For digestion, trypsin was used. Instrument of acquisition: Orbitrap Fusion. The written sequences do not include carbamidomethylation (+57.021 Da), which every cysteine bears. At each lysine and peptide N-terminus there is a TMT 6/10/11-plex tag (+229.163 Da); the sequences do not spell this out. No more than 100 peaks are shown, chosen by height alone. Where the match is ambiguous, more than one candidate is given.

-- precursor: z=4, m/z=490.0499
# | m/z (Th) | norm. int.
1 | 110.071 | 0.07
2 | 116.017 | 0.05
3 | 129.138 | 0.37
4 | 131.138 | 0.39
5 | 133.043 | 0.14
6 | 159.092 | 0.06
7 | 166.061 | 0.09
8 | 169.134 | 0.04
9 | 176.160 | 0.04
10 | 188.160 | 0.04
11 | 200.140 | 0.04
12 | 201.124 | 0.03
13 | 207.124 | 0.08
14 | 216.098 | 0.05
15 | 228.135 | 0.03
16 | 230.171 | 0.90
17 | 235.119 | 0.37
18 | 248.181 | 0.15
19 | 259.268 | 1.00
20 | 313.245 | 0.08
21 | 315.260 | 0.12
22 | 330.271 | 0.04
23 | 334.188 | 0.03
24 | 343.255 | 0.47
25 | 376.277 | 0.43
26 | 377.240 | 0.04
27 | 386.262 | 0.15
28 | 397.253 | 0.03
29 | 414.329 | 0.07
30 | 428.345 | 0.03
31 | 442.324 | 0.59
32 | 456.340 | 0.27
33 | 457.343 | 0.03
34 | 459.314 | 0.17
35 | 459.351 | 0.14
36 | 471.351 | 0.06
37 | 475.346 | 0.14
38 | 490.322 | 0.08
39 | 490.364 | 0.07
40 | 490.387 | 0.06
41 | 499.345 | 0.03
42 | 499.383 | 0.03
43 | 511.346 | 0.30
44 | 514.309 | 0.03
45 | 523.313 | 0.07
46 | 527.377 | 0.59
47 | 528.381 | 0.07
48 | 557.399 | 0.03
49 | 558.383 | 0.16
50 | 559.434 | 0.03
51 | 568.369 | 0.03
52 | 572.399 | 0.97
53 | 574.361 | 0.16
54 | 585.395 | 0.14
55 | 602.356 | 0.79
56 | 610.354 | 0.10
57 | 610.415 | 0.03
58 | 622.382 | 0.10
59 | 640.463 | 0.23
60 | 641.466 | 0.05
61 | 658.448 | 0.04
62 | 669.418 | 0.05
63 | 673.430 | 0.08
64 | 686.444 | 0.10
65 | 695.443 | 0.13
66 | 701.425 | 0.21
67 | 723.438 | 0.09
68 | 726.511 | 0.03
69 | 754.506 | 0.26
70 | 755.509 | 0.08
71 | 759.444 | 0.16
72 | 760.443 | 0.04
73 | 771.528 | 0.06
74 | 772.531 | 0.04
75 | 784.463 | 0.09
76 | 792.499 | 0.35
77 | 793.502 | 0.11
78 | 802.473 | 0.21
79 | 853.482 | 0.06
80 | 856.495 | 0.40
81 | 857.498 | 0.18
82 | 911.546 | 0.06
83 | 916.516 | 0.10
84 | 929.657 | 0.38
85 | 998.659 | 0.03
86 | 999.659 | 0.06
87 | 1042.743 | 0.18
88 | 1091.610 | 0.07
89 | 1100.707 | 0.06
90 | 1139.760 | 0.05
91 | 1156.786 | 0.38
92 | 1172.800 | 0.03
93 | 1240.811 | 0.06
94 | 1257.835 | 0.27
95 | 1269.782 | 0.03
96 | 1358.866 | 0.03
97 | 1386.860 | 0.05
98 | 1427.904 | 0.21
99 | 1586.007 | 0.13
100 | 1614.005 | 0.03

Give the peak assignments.
376.277 [y1 +K]; 523.313 [y2 +M[+15.9949]]; 622.382 [y3 +V]; 759.444 [y4 +H]; 856.495 [y5 +P]; 602.356 [y8++ +IPH]; 343.255 [b1 +L]; 456.340 [b2 +I]; 527.377 [b3 +A]; 640.463 [b4 +I]; 754.506 [b5 +N]; 459.314 [y2-CH4SO]; 558.383 [y3-CH4SO]; 695.443 [y4-CH4SO]; 792.499 [y5-CH4SO]; 315.260 [a1]; 428.345 [a2]; 499.383 [a3]; 726.511 [a5]; 334.188 [internal-PHV]; 110.071 [imm. H]; 230.171 [whole tag]; 129.138 [tag reporter]; 131.138 [tag reporter]; 457.343 [b2 isotope]; 528.381 [b3 isotope]; 641.466 [b4 isotope]; 755.509 [b5 isotope]; 760.443 [y4 isotope]; 793.502 [y5-CH4SO isotope]; 857.498 [y5 isotope]

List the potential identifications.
{"LIAINIPHPHVM[+15.9949]K": "secure, 99%"}

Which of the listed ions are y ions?
y1, y2, y3, y4, y5 and y8.

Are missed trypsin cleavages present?
Missed sites: 0.